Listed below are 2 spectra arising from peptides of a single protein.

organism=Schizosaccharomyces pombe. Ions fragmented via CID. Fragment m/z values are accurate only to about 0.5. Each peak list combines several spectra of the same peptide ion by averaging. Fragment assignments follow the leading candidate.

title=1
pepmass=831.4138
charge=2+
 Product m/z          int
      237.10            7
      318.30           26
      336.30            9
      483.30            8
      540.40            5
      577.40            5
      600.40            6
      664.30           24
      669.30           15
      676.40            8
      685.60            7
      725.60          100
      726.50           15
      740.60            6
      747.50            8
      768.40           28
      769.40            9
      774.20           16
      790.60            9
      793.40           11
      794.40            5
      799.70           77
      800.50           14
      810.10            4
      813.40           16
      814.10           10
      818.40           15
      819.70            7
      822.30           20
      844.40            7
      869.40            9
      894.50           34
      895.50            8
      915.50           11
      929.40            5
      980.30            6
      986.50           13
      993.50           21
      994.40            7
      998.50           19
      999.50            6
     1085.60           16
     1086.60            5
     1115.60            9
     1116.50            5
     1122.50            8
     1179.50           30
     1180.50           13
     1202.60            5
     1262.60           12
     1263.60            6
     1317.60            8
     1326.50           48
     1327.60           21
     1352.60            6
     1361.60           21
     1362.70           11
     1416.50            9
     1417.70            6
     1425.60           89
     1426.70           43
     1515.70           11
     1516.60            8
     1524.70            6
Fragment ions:
ion	m/z
y6	664.30
y7	793.40
y8	894.50
y9	993.50
y10	1122.50
y11	1179.50
y12	1326.50
y13	1425.60
y14	1524.70
b2	237.10
b3	336.30
b4	483.30
b5	540.40
b6	669.30
b7	768.40
b8	869.40
b9	998.50
b11	1202.60
b12	1317.60
b13	1416.50
b14	1515.70
b3-H2O	318.30
p-H2O 2+	822.30
b7 isotope	769.40
y7 isotope	794.40
y8 isotope	895.50
y9 isotope	994.40
b9 isotope	999.50
y11 isotope	1180.50
y12 isotope	1327.60
b13 isotope	1417.70
y13 isotope	1426.70
b14 isotope	1516.60
Interpretation: HVVFGEVTEGM[+15.9949]DVVK [99%]

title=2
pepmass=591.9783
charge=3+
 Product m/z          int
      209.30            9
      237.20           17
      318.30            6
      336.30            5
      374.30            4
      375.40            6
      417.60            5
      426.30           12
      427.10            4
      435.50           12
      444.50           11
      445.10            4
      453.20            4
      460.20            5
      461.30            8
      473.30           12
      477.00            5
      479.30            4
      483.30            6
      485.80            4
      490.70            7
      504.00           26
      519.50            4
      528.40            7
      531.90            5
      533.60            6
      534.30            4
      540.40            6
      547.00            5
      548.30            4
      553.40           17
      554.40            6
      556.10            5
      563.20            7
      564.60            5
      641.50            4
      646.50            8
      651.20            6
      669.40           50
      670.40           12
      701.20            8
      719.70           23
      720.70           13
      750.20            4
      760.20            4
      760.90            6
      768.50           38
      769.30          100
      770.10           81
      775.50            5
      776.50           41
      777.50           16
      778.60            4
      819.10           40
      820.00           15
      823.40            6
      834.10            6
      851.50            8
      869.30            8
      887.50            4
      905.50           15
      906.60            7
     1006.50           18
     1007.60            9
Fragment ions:
ion	m/z
y3	374.30
y4	473.30
y7	776.50
y8	905.50
y8 2+	453.20
y9	1006.50
y9 2+	504.00
y10 2+	553.40
y12 2+	646.50
y14 2+	769.30
y15 2+	819.10
b2	237.20
b3	336.30
b4	483.30
b5	540.40
b6	669.40
b7	768.50
b8 2+	435.50
b10 2+	528.40
b13 2+	701.20
y8-H2O	887.50
y8-H2O 2+	444.50
b3-H2O	318.30
b8-H2O	851.50
b8-H2O 2+	426.30
b6 isotope	670.40
y7 isotope	777.50
y8 isotope	906.60
y9 isotope	1007.60
Interpretation: HVVFGEVTEGMDVVKK [99%]

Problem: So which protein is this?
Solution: Peptidyl-prolyl cis-trans isomerase (ppi1, P18253).

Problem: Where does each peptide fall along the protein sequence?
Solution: HVVFGEVTEGMDVVK (124-138), HVVFGEVTEGMDVVKK (124-139).

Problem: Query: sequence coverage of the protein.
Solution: The covered part amounts to 16 of 162 residues (10%).